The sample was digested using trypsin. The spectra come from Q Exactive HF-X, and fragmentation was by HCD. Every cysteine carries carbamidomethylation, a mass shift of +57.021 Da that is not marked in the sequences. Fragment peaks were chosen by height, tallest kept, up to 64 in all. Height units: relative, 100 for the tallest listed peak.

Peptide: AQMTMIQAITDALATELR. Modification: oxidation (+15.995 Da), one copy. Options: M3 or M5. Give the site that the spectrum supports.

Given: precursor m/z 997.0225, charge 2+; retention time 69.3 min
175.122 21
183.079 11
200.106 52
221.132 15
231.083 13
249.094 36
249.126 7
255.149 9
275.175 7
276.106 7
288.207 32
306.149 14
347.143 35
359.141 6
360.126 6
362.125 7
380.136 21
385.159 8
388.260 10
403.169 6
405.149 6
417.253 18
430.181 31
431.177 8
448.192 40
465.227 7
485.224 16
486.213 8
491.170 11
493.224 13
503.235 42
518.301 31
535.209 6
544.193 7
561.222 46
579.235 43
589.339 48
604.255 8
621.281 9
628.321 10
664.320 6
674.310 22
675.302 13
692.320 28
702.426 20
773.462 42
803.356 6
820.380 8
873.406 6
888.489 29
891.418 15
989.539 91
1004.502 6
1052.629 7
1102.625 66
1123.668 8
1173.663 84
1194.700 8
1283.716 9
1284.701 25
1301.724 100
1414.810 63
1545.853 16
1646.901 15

M3 is the site: AQM(ox)TMIQAITDALATELR. Fits M3, not M5: b3 at 347.143, b4 at 448.192 and y14 at 1545.853.

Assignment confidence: very strong, 99%
Peak labels:
| m/z | ion |
|---|---|
| 175.12 | y1 |
| 183.08 | b2-NH3 |
| 200.11 | b2 |
| 231.08 | internal M(ox)T-H2O |
| 249.09 | internal M(ox)T |
| 276.11 | internal QM(ox) |
| 288.21 | y2 |
| 347.14 | b3 |
| 362.13 | internal M(ox)TM-H2O |
| 380.14 | internal M(ox)TM |
| 417.25 | y3 |
| 430.18 | b4-H2O |
| 448.19 | b4 |
| 493.22 | internal M(ox)TMI |
| 518.30 | y4 |
| 561.22 | b5-H2O |
| 579.24 | b5 |
| 589.34 | y5 |
| 628.32 | b6-CH4SO |
| 664.32 | a6 |
| 674.31 | b6-H2O |
| 692.32 | b6 |
| 702.43 | y6 |
| 773.46 | y7 |
| 803.36 | b7-NH3 |
| 820.38 | b7 |
| 873.41 | b8-H2O |
| 888.49 | y8 |
| 891.42 | b8 |
| 989.54 | y9 |
| 1004.50 | b9 |
| 1102.63 | y10 |
| 1173.66 | y11 |
| 1283.72 | y12-H2O |
| 1284.70 | y12-NH3 |
| 1301.72 | y12 |
| 1414.81 | y13 |
| 1545.85 | y14 |
| 1646.90 | y15 |